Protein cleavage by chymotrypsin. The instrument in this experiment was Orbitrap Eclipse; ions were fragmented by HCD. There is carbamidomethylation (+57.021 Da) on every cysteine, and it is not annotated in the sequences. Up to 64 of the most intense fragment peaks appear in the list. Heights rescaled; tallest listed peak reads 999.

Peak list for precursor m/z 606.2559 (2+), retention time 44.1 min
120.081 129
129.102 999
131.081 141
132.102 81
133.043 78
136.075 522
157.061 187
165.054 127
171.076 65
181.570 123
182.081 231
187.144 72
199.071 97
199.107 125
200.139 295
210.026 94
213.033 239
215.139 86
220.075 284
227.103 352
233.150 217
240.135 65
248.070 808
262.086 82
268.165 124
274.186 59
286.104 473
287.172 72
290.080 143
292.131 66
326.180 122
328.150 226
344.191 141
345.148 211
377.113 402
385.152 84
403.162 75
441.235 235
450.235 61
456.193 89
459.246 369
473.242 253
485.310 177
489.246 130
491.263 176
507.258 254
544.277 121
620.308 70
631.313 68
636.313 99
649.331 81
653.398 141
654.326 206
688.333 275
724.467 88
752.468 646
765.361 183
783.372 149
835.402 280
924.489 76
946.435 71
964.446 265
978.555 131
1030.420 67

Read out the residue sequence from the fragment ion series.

Precursor (2+) at m/z 606.2559: neutral mass 1210.497 Da.

Here is the y series, read from the C-terminus and starting from water plus a proton (19.018):
y1 182.081: +163.063 = Y
y2 345.148: +163.067 = Y
y3 473.242: +128.094 = K
y4 544.277: +71.035 = A
y5 631.313: +87.036 = S
y6 688.333: +57.020 = G
y7 835.402: +147.069 = F
y8 964.446: +129.044 = E
Last y ion to whole peptide (MH+): 247.06 = possibly C(+57.02) + S (order not shown)

b series, N-terminal end first, starting from the mass of a proton (1.007):
b2 248.070: +247.063 = possibly C(+57.02) + S (order not shown)
b3 377.113: +129.043 = E
b 1030.420: +653.307 = an unassigned stretch
Spacing between the final b ion and MH+ minus water: 163.07 = Y

Result: (247.063 Da)EFGSAKYY, incomplete where a mass is shown.

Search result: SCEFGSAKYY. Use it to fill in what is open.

247.063 = SC(+57.02) (calculated 247.063)
Calculated mass 1210.496 Da; observed 1210.497 Da.

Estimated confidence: 99%
Fragment matches:
120.081 imm(F)
133.043 imm(C(cam))
136.075 imm(Y)
182.081 y1
220.075 a2
248.070 b2
287.172 int SAK
292.131 int FGS
344.191 int GSAK
345.148 y2
377.113 b3
450.235 int SAKY
473.242 y3
544.277 y4
631.313 y5
688.333 y6
835.402 y7
946.435 y8-H2O
964.446 y8
1030.420 b9